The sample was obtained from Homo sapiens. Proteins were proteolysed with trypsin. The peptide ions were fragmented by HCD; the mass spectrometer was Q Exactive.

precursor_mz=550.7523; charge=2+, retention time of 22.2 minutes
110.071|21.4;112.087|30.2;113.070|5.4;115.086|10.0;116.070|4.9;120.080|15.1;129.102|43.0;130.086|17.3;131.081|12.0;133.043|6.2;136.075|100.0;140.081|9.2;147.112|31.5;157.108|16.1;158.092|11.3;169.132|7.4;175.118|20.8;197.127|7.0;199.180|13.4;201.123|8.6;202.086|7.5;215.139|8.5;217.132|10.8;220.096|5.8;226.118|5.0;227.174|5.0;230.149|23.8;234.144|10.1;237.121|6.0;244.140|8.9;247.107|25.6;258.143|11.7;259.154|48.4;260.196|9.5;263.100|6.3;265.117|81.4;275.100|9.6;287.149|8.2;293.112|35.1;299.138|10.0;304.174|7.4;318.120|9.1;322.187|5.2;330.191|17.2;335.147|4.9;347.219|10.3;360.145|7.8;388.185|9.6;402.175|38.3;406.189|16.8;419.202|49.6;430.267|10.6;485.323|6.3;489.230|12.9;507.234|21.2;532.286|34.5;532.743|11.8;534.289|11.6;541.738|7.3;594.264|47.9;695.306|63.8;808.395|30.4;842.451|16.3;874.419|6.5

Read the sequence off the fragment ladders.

The precursor, m/z 550.7523 with charge state 2+, has neutral mass 1099.490 Da.

y series | from C-terminus | start H2O + H+ (19.018):
y1 175.118: +156.100 = R
y2 335.147: +160.029 = C(+57.02)
y3 406.189: +71.042 = A
y4 507.234: +101.045 = T
y5 594.264: +87.030 = S
y6 695.306: +101.042 = T
y7 808.395: +113.089 = L/I
Step from the last y ion to MH+: 292.10 = tentatively E + Y, order unknown

What the steps support is <gap 292.10>LTSTAC(cam)R; they leave the rest open. L = Leu or Ile.

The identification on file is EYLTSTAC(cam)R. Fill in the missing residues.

- EY: calculated 292.106, observed 292.10
Total: 1099.497 Da calculated, 1099.490 Da from the precursor.

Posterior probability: 0.99
Annotated peaks: 112.087: imm R-NH3; 133.043: imm C(cam); 136.075: imm Y; 157.108: y1-H2O; 158.092: y1-NH3; 175.118: y1; 197.127: int LT-H2O; 215.139: int LT; 265.117: a2; 275.100: b2-H2O; 293.112: b2; 318.120: y2-NH3; 335.147: y2; 388.185: b3-H2O; 406.189: y3; 489.230: b4-H2O; 507.234: y4; 594.264: y5; 695.306: y6; 808.395: y7